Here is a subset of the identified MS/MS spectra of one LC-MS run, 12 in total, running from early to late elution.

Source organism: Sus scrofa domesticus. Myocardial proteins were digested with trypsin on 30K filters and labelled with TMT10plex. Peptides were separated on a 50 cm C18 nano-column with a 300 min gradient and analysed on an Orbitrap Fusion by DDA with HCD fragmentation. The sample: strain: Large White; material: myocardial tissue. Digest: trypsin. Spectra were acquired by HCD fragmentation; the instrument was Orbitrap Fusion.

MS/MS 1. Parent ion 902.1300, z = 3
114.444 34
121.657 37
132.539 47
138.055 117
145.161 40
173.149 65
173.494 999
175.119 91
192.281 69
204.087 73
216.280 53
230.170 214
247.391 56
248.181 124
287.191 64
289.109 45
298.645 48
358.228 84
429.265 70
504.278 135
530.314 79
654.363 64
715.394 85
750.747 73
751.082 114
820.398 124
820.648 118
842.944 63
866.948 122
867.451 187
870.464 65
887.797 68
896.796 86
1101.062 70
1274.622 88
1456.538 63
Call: [TMT6plex]-GAATGQQEPEK[TMT6plex]ESGGSIDEVTR - strong
Theoretical neutral mass: 2703.3717 Da
Precursor mass error: -1.3 ppm
Precursor neutral mass: 2703.368 Da
Stretches of unproven order: G5-Q6, Q7-E8, P9-E12, S13-D18, E19-T21
Identified fragments:
114.444 34 unassigned
121.657 37 unassigned
132.539 47 unassigned
138.055 117 unassigned
145.161 40 unassigned
173.149 65 unassigned
173.494 999 unassigned
175.119 91 y1+
192.281 69 unassigned
204.087 73 unassigned
216.280 53 unassigned
230.170 214 tag ion
247.391 56 unassigned
248.181 124 unassigned
287.191 64 b1+
289.109 45 unassigned
298.645 48 unassigned
358.228 84 b2+
429.265 70 b3+
504.278 135 y4+
530.314 79 b4+
654.363 64 unassigned
715.394 85 b6+
750.747 73 unassigned
751.082 114 unassigned
820.398 124 unassigned
820.648 118 unassigned
842.944 63 b12++
866.948 122 y14++
867.451 187 y14++ M+1
870.464 65 unassigned
887.797 68 unassigned
896.796 86 unassigned
1101.062 70 b18++
1274.622 88 unassigned
1456.538 63 unassigned

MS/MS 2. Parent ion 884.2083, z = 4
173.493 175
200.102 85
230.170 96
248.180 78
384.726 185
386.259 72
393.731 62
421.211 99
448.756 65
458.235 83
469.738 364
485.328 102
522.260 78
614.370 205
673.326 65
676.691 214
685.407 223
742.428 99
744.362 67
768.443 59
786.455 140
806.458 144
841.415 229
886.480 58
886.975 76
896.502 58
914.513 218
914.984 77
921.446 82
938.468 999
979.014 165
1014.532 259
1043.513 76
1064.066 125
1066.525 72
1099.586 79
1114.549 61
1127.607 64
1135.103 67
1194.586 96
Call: [TMT6plex]-GVVEATQPDK[TMT6plex]QC[Carbamidomethyl]GQAVAAAGAQPPASQGPER - very strong
Theoretical neutral mass: 3532.8098 Da
Precursor mass error: -1.6 ppm
Precursor neutral mass: 3532.804 Da
Stretches of unproven order: G1-V2, P8-K10, G20-A21, S26-Q27, G28-R31
Identified fragments:
173.493 175 unassigned
200.102 85 int(QA)
230.170 96 tag ion
248.180 78 unassigned
384.726 185 unassigned
386.259 72 b2+
393.731 62 unassigned
421.211 99 y8++
448.756 65 unassigned
458.235 83 y4+
469.738 364 y9++
485.328 102 b3+
522.260 78 unassigned
614.370 205 b4+
673.326 65 y6+
676.691 214 unassigned
685.407 223 b5+
742.428 99 b10++
744.362 67 y7+
768.443 59 b6-H2O+
786.455 140 b6+
806.458 144 b11++
841.415 229 y8+
886.480 58 b12++
886.975 76 b12++ M+1
896.502 58 b7-H2O+
914.513 218 b7+
914.984 77 b13++
921.446 82 y9-NH3+
938.468 999 y9+
979.014 165 b14++
1014.532 259 b15++
1043.513 76 unassigned
1064.066 125 b16++
1066.525 72 y10+
1099.586 79 b17++
1114.549 61 unassigned
1127.607 64 unassigned
1135.103 67 b18++
1194.586 96 y12+

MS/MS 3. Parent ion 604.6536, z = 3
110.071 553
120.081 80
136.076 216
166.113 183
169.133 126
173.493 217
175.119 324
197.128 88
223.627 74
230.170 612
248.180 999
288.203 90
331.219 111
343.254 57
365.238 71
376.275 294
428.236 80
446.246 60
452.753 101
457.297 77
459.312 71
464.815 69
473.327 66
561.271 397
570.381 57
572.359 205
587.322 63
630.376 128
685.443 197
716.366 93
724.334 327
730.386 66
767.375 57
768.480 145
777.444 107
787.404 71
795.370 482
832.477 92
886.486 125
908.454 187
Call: [TMT6plex]-SEDYALPVYVDRR - very strong
Theoretical neutral mass: 1810.9417 Da
Precursor mass error: -1.5 ppm
Precursor neutral mass: 1810.939 Da
Stretches of unproven order: S1-E2, P7-V10
Identified fragments:
110.071 553 unassigned
120.081 80 unassigned
136.076 216 immonium Y
166.113 183 y2++
169.133 126 unassigned
173.493 217 unassigned
175.119 324 y1+
197.128 88 unassigned
223.627 74 y3++
230.170 612 tag ion
248.180 999 unassigned
288.203 90 unassigned
331.219 111 y2+
343.254 57 unassigned
365.238 71 unassigned
376.275 294 unassigned
428.236 80 b2-H2O+
446.246 60 b2+
452.753 101 y7++
457.297 77 unassigned
459.312 71 unassigned
464.815 69 unassigned
473.327 66 unassigned
561.271 397 b3+
570.381 57 unassigned
572.359 205 unassigned
587.322 63 unassigned
630.376 128 unassigned
685.443 197 unassigned
716.366 93 unassigned
724.334 327 b4+
730.386 66 int(PVYVDR)
767.375 57 a5+
768.480 145 unassigned
777.444 107 unassigned
787.404 71 unassigned
795.370 482 b5+
832.477 92 unassigned
886.486 125 y7-H2O+
908.454 187 b6+

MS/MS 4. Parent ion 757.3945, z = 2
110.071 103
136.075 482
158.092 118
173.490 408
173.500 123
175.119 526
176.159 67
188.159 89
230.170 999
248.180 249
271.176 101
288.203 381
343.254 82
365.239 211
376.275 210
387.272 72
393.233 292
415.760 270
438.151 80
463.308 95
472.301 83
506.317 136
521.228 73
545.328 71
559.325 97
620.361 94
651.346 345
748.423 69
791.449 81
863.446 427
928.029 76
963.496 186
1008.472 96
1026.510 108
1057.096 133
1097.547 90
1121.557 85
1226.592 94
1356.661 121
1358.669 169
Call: [TMT6plex]-YLNQDYAELR - very strong
Theoretical neutral mass: 1512.7775 Da
Precursor mass error: -2.0 ppm
Precursor neutral mass: 1512.774 Da
Stretches of unproven order: none
Identified fragments:
110.071 103 unassigned
136.075 482 immonium Y
158.092 118 y1-NH3+
173.490 408 unassigned
173.500 123 unassigned
175.119 526 y1+
176.159 67 unassigned
188.159 89 unassigned
230.170 999 tag ion
248.180 249 unassigned
271.176 101 y2-NH3+
288.203 381 y2+
343.254 82 unassigned
365.239 211 a1+
376.275 210 unassigned
387.272 72 unassigned
393.233 292 b1+
415.760 270 unassigned
438.151 80 unassigned
463.308 95 unassigned
472.301 83 unassigned
506.317 136 b2+
521.228 73 unassigned
545.328 71 unassigned
559.325 97 unassigned
620.361 94 b3+
651.346 345 y5+
748.423 69 b4+
791.449 81 unassigned
863.446 427 b5+
928.029 76 unassigned
963.496 186 unassigned
1008.472 96 y8+
1026.510 108 b6+
1057.096 133 unassigned
1097.547 90 b7+
1121.557 85 y9+
1226.592 94 b8+
1356.661 121 unassigned
1358.669 169 unassigned

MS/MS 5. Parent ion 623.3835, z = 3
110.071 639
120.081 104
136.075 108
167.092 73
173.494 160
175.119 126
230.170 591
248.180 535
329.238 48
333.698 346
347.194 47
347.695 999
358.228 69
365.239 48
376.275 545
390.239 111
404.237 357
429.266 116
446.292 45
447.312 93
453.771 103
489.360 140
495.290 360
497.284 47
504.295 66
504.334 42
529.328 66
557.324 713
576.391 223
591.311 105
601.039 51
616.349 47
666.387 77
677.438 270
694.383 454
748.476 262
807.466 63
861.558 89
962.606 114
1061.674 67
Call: [TMT6plex]-QAQHIVTLATSIK[TMT6plex] - very strong
Theoretical neutral mass: 1867.1297 Da
Precursor mass error: -0.5 ppm
Precursor neutral mass: 1867.129 Da
Stretches of unproven order: none
Identified fragments:
110.071 639 immonium H
120.081 104 unassigned
136.075 108 unassigned
167.092 73 unassigned
173.494 160 unassigned
175.119 126 unassigned
230.170 591 tag ion
248.180 535 unassigned
329.238 48 unassigned
333.698 346 unassigned
347.194 47 unassigned
347.695 999 b4++
358.228 69 b1+
365.239 48 unassigned
376.275 545 y1+
390.239 111 unassigned
404.237 357 b5++
429.266 116 b2+
446.292 45 unassigned
447.312 93 unassigned
453.771 103 b6++
489.360 140 y2+
495.290 360 b7-H2O++
497.284 47 unassigned
504.295 66 b7++
504.334 42 unassigned
529.328 66 a3+
557.324 713 b3+
576.391 223 y3+
591.311 105 unassigned
601.039 51 unassigned
616.349 47 unassigned
666.387 77 a4+
677.438 270 y4+
694.383 454 b4+
748.476 262 y5+
807.466 63 b5+
861.558 89 y6+
962.606 114 y7+
1061.674 67 y8+

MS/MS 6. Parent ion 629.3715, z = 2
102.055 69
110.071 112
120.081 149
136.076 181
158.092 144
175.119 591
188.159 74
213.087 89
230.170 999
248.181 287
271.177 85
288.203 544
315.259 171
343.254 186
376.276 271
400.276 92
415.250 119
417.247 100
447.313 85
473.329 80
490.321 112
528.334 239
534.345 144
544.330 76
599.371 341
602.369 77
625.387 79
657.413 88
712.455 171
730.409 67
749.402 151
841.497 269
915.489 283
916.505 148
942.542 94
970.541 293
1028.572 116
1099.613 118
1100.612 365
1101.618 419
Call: [TMT6plex]-LGQALEELR - very strong
Theoretical neutral mass: 1256.7291 Da
Precursor mass error: -0.6 ppm
Precursor neutral mass: 1256.728 Da
Stretches of unproven order: none
Identified fragments:
102.055 69 immonium E
110.071 112 unassigned
120.081 149 unassigned
136.076 181 unassigned
158.092 144 y1-NH3+
175.119 591 y1+
188.159 74 unassigned
213.087 89 unassigned
230.170 999 tag ion
248.181 287 unassigned
271.177 85 y2-NH3+
288.203 544 y2+
315.259 171 a1+
343.254 186 b1+
376.276 271 unassigned
400.276 92 b2+
415.250 119 unassigned
417.247 100 y3+
447.313 85 unassigned
473.329 80 unassigned
490.321 112 unassigned
528.334 239 b3+
534.345 144 unassigned
544.330 76 unassigned
599.371 341 b4+
602.369 77 unassigned
625.387 79 unassigned
657.413 88 unassigned
712.455 171 b5+
730.409 67 y6+
749.402 151 unassigned
841.497 269 b6+
915.489 283 y8+
916.505 148 unassigned
942.542 94 a7+
970.541 293 b7+
1028.572 116 unassigned
1099.613 118 unassigned
1100.612 365 unassigned
1101.618 419 unassigned

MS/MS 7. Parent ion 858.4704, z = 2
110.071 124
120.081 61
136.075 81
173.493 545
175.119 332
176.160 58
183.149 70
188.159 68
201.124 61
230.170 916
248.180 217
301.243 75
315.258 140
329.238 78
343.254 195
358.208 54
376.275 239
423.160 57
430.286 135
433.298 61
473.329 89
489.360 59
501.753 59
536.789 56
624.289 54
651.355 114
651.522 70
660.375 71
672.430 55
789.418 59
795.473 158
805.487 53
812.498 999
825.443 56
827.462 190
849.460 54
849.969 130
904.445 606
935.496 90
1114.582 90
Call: [TMT6plex]-LSTEEDPLVQSLR - very strong
Theoretical neutral mass: 1714.9304 Da
Precursor mass error: -2.4 ppm
Precursor neutral mass: 1714.926 Da
Stretches of unproven order: T3-E4, P7-L8, V9-L12
Identified fragments:
110.071 124 unassigned
120.081 61 unassigned
136.075 81 unassigned
173.493 545 unassigned
175.119 332 y1+
176.160 58 unassigned
183.149 70 unassigned
188.159 68 unassigned
201.124 61 int(SL)
230.170 916 tag ion
248.180 217 unassigned
301.243 75 unassigned
315.258 140 a1+
329.238 78 unassigned
343.254 195 b1+
358.208 54 y3-NH3+
376.275 239 unassigned
423.160 57 unassigned
430.286 135 b2+
433.298 61 unassigned
473.329 89 unassigned
489.360 59 unassigned
501.753 59 unassigned
536.789 56 unassigned
624.289 54 unassigned
651.355 114 unassigned
651.522 70 unassigned
660.375 71 b4+
672.430 55 unassigned
789.418 59 b5+
795.473 158 y7-NH3+
805.487 53 unassigned
812.498 999 y7+
825.443 56 unassigned
827.462 190 unassigned
849.460 54 p-H2O++
849.969 130 unassigned
904.445 606 b6+
935.496 90 unassigned
1114.582 90 b8+

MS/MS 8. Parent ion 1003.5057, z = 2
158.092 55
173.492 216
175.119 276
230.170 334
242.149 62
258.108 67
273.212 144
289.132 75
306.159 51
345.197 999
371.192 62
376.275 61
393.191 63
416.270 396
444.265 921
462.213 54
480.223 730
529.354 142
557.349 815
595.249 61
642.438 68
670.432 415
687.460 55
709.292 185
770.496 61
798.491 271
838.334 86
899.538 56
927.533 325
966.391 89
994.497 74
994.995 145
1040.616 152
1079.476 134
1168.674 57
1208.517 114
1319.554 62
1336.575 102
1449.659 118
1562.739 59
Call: [TMT6plex]-DVILQELQENDSSMR - very strong
Theoretical neutral mass: 2004.9989 Da
Precursor mass error: -1.0 ppm
Precursor neutral mass: 2004.997 Da
Stretches of unproven order: none
Identified fragments:
158.092 55 y1-NH3+
173.492 216 unassigned
175.119 276 y1+
230.170 334 tag ion
242.149 62 int(LQ)
258.108 67 int(QE)
273.212 144 unassigned
289.132 75 y2-NH3+
306.159 51 y2+
345.197 999 b1+
371.192 62 int(LQE)
376.275 61 unassigned
393.191 63 y3+
416.270 396 a2+
444.265 921 b2+
462.213 54 y4-H2O+
480.223 730 y4+
529.354 142 a3+
557.349 815 b3+
595.249 61 y5+
642.438 68 a4+
670.432 415 b4+
687.460 55 unassigned
709.292 185 y6+
770.496 61 a5+
798.491 271 b5+
838.334 86 y7+
899.538 56 a6+
927.533 325 b6+
966.391 89 y8+
994.497 74 p-H2O++
994.995 145 p-NH3++
1040.616 152 b7+
1079.476 134 y9+
1168.674 57 b8+
1208.517 114 y10+
1319.554 62 y11-NH3+
1336.575 102 y11+
1449.659 118 y12+
1562.739 59 y13+

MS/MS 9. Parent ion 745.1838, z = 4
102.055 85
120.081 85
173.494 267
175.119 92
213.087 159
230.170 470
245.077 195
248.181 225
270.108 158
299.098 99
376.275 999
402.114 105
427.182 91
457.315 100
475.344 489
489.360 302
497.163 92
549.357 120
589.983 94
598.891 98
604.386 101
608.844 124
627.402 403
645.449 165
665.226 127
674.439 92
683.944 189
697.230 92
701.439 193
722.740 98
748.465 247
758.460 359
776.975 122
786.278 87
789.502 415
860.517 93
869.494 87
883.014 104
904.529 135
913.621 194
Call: [TMT6plex]-IK[TMT6plex]GGVPSVGLEGPDVDLQGPDLK[TMT6plex] - very strong
Theoretical neutral mass: 2976.7104 Da
Precursor mass error: -1.5 ppm
Precursor neutral mass: 2976.706 Da
Stretches of unproven order: I1-V5, P6-S7, P13-D14, V15-Q18
Identified fragments:
102.055 85 immonium E
120.081 85 unassigned
173.494 267 unassigned
175.119 92 unassigned
213.087 159 int(PD)
230.170 470 tag ion
245.077 195 unassigned
248.181 225 unassigned
270.108 158 int(GPD)
299.098 99 unassigned
376.275 999 y1+
402.114 105 unassigned
427.182 91 int(PDVD)
457.315 100 b5++
475.344 489 unassigned
489.360 302 y2+
497.163 92 unassigned
549.357 120 b7++
589.983 94 unassigned
598.891 98 b8++
604.386 101 y3+
608.844 124 unassigned
627.402 403 b9++
645.449 165 unassigned
665.226 127 unassigned
674.439 92 unassigned
683.944 189 b10++
697.230 92 unassigned
701.439 193 y4+
722.740 98 unassigned
748.465 247 b11++
758.460 359 y5+
776.975 122 b12++
786.278 87 unassigned
789.502 415 unassigned
860.517 93 unassigned
869.494 87 y6-NH3+
883.014 104 b14++
904.529 135 unassigned
913.621 194 b5+

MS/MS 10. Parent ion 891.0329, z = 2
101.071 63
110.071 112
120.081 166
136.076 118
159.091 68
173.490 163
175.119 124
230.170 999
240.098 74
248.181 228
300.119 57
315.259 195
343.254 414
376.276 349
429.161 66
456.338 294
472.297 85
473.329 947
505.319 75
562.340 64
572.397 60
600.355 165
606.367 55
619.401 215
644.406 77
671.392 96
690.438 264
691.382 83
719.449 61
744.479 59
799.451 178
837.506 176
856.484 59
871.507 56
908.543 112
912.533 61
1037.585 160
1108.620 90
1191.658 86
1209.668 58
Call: [TMT6plex]-LLYAFAEATVPK[TMT6plex] - very strong
Theoretical neutral mass: 1780.0541 Da
Precursor mass error: -1.6 ppm
Precursor neutral mass: 1780.051 Da
Stretches of unproven order: none
Identified fragments:
101.071 63 unassigned
110.071 112 unassigned
120.081 166 immonium F
136.076 118 immonium Y
159.091 68 unassigned
173.490 163 unassigned
175.119 124 unassigned
230.170 999 tag ion
240.098 74 unassigned
248.181 228 unassigned
300.119 57 unassigned
315.259 195 a1+
343.254 414 b1+
376.276 349 y1+
429.161 66 unassigned
456.338 294 b2+
472.297 85 unassigned
473.329 947 y2+
505.319 75 unassigned
562.340 64 unassigned
572.397 60 y3+
600.355 165 unassigned
606.367 55 unassigned
619.401 215 b3+
644.406 77 unassigned
671.392 96 unassigned
690.438 264 b4+
691.382 83 unassigned
719.449 61 unassigned
744.479 59 y5+
799.451 178 unassigned
837.506 176 b5+
856.484 59 unassigned
871.507 56 unassigned
908.543 112 b6+
912.533 61 unassigned
1037.585 160 b7+
1108.620 90 b8+
1191.658 86 b9-H2O+
1209.668 58 b9+

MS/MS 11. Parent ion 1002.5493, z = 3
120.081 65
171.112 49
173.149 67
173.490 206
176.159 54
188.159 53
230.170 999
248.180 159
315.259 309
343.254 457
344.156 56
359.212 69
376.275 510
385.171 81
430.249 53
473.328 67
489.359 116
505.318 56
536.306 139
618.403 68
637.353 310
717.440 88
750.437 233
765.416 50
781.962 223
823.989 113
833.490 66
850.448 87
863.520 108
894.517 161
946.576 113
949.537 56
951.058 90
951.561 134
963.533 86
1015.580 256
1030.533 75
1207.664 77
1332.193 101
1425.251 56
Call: [TMT6plex]-LPTMSEDLQDK[TMT6plex]IDDLSQEIK[TMT6plex] - strong
Theoretical neutral mass: 3004.6247 Da
Precursor mass error: +0.5 ppm
Precursor neutral mass: 3004.626 Da
Stretches of unproven order: P2-D10, K11-D14, S16-Q17
Identified fragments:
120.081 65 unassigned
171.112 49 unassigned
173.149 67 unassigned
173.490 206 unassigned
176.159 54 unassigned
188.159 53 unassigned
230.170 999 tag ion
248.180 159 unassigned
315.259 309 a1+
343.254 457 b1+
344.156 56 unassigned
359.212 69 unassigned
376.275 510 y1+
385.171 81 unassigned
430.249 53 unassigned
473.328 67 unassigned
489.359 116 y2+
505.318 56 unassigned
536.306 139 unassigned
618.403 68 y3+
637.353 310 unassigned
717.440 88 unassigned
750.437 233 unassigned
765.416 50 unassigned
781.962 223 unassigned
823.989 113 y10++
833.490 66 y5+
850.448 87 b11-NH3++
863.520 108 unassigned
894.517 161 unassigned
946.576 113 y6+
949.537 56 unassigned
951.058 90 unassigned
951.561 134 unassigned
963.533 86 unassigned
1015.580 256 unassigned
1030.533 75 b14++
1207.664 77 unassigned
1332.193 101 y19++
1425.251 56 unassigned
Likely interfering peptide: [TMT6plex]-EAFSSVIIK[TMT6plex]EPQIEPTADLTGITNQLITC[Carbamidomethyl]K[TMT6plex], 4+, precursor 1001.81. Ions: 430.249 is b2+, 536.306 is y2+, 637.353 is y3+, 750.437 is y4+, 863.520 is y5+, 963.533 is b7+

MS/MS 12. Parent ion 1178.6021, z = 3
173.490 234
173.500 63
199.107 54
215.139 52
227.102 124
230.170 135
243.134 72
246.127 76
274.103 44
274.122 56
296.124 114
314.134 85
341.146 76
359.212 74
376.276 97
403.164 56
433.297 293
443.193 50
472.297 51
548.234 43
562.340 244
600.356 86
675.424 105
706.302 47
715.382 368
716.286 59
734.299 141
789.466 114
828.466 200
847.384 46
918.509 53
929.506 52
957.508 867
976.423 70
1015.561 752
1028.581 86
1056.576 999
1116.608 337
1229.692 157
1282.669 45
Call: [TMT6plex]-ELQDIEVPESFSGELEC[Carbamidomethyl]IITPENIEGK[TMT6plex] - very strong
Theoretical neutral mass: 3532.7900 Da
Precursor mass error: -1.6 ppm
Precursor neutral mass: 3532.784 Da
Stretches of unproven order: P8-E9, S10-I18
Identified fragments:
173.490 234 unassigned
173.500 63 unassigned
199.107 54 int(TP)
215.139 52 int(IT)
227.102 124 int(PE)
230.170 135 tag ion
243.134 72 int(IE)
246.127 76 int(C[Carbamidomethyl]I-CO)
274.103 44 int(SGE)
274.122 56 int(C[Carbamidomethyl]I)
296.124 114 int(PES-H2O)
314.134 85 int(PES)
341.146 76 int(PEN)
359.212 74 b1+
376.276 97 y1+
403.164 56 int(LEC[Carbamidomethyl])
433.297 293 y2+
443.193 50 unassigned
472.297 51 b2+
548.234 43 int(PESFS)
562.340 244 y3+
600.356 86 b3+
675.424 105 y4+
706.302 47 unassigned
715.382 368 b4+
716.286 59 unassigned
734.299 141 unassigned
789.466 114 y5+
828.466 200 b5+
847.384 46 unassigned
918.509 53 y6+
929.506 52 unassigned
957.508 867 b6+
976.423 70 unassigned
1015.561 752 y7+
1028.581 86 a7+
1056.576 999 b7+
1116.608 337 y8+
1229.692 157 y9+
1282.669 45 b9+